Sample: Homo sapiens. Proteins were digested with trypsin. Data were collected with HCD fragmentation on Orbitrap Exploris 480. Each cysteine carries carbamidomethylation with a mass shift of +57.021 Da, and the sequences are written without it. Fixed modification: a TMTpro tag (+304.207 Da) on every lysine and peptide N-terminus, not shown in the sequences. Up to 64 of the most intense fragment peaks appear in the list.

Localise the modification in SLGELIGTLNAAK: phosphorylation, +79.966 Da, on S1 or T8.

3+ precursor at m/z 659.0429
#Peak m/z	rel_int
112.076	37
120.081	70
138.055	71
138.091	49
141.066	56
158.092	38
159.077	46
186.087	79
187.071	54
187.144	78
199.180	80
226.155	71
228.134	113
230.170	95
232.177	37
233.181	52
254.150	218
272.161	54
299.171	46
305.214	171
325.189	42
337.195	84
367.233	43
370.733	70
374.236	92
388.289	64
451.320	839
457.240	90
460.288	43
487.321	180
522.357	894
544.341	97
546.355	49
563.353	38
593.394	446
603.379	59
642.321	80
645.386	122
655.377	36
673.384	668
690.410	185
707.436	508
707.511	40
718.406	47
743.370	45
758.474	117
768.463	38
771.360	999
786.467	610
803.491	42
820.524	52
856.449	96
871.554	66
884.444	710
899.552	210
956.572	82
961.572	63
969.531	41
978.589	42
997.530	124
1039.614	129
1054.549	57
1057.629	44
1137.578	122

The answer is S1, corresponding to S[+79.9663]LGELIGTLNAAK. b4 at 771.360, b5 at 884.444 and b6 at 997.530 can be matched with the modification on S1, but not with it on T8.

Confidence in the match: 99%
Fragment matches: 141.066 internal GT-H2O, 158.092 internal NA-CO, 159.077 internal GT, 186.087 internal NA, 187.071 internal GE, 228.134 internal LN, 254.150 internal IGT-H2O, 272.161 internal IGT, 299.171 internal LNA, 305.214 intact tag, 451.320 y1, 487.321 b2-H3PO4, 522.357 y2, 544.341 b3-H3PO4, 593.394 y3, 642.321 b3, 673.384 b4-H3PO4, 690.410 y4-NH3, 707.436 y4, 743.370 a4, 771.360 b4, 786.467 b5-H3PO4, 803.491 y5-NH3, 820.524 y5, 856.449 a5, 884.444 b5, 899.552 b6-H3PO4, 956.572 b7-H3PO4, 969.531 a6, 978.589 y7, 997.530 b6, 1054.549 b7, 1057.629 b8-H3PO4, 1137.578 b8-H2O